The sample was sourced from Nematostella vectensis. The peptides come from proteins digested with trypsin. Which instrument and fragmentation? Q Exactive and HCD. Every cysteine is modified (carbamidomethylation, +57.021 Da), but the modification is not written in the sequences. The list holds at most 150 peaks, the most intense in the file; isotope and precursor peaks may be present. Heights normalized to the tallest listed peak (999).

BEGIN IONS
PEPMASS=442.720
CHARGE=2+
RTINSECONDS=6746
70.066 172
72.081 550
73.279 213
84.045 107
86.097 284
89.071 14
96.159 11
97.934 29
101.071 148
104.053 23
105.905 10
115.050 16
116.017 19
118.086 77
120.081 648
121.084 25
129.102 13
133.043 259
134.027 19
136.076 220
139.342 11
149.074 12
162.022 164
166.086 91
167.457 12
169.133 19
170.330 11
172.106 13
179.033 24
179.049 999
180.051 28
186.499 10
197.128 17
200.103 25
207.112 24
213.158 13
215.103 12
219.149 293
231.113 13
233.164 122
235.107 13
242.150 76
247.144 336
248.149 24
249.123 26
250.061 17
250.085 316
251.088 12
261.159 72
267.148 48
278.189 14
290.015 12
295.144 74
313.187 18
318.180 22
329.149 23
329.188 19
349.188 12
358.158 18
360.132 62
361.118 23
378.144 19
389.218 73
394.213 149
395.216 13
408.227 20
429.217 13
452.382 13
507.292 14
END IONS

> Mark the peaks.
179.049 (y1 +C); 250.085 (y2 +A); 378.144 (y3 +Q); 247.144 (b2 +VF); 394.213 (b3 +F); 507.292 (b4 +L); 360.132 (y3-H2O); 361.118 (y3-NH3); 219.149 (a2); 172.106 (QA-CO internal); 200.103 (QA internal); 233.164 (FL-CO internal); 242.150 (LQ internal); 261.159 (FL internal); 267.148 (FF-CO internal); 295.144 (FF internal); 313.187 (LQA internal); 389.218 (FLQ internal); 408.227 (FFL internal); 72.081 (immonium V); 84.045 (immonium Q-NH3); 86.097 (immonium L/I); 101.071 (immonium Q); 120.081 (immonium F); 133.043 (immonium C(cam)); 121.084 (immonium F iso1); 180.051 (y1 iso1); 248.149 (b2 iso1); 251.088 (y2 iso1); 395.216 (b3 iso1)

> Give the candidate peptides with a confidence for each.
VFFLQAC [90%]

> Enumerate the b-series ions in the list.
b2, b3 and b4.

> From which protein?
Uncharacterized protein (NEMVEDRAFT_v1g100451, A7S119), residues 115 to 121.

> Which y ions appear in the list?
y1, y2 and y3.

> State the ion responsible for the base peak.
For m/z 179.049, the assignment is y1: the last residue (C), charge 1+.